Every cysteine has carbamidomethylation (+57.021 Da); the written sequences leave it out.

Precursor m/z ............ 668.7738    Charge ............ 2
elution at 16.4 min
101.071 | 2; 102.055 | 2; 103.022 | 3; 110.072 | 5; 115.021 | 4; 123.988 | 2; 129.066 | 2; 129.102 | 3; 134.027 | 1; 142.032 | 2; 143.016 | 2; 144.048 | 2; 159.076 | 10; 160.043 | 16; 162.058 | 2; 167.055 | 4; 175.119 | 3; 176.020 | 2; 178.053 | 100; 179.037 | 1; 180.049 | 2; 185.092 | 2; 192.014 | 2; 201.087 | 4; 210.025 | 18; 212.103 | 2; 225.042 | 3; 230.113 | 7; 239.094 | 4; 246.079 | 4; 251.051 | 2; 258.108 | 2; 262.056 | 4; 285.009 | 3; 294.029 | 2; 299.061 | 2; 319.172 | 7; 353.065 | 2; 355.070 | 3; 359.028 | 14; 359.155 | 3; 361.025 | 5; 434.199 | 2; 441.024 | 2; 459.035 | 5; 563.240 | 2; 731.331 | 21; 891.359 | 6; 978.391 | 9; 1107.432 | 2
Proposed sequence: TGAESCPAEDGSR [0.99]
Mods: only the fixed ones; Chemical formula: C50H81N17O24S; Theoretical neutral mass: 1335.5361 Da; Mass error: -2.3 ppm; Bond coverage: 9 of 12; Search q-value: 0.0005; Measured neutral mass: 1335.533 Da; Residues the ladder does not order: T1-G2, P7-A8, G11-S12
What each peak is: y7 at 731.331, b2 at 159.076, y9 at 978.391, y3 at 319.172, b3 at 230.113, y8 at 891.359, b4 at 359.155, y1 at 175.119, int(GAE) at 258.108, y10 at 1107.432, y4 at 434.199, Imm-E at 102.055, b3-H2O at 212.103, y5 at 563.240

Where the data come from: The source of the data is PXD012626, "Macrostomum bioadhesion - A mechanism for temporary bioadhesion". The material is from Macrostomum lignano. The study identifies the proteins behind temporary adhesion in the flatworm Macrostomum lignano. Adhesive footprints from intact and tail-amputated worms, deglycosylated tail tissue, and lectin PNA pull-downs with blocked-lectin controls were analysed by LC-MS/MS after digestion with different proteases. Sample conditions: strain: DV1; material: adhesive footprints. The digestion used trypsin. MS2 spectra: HCD, acquired on Q Exactive.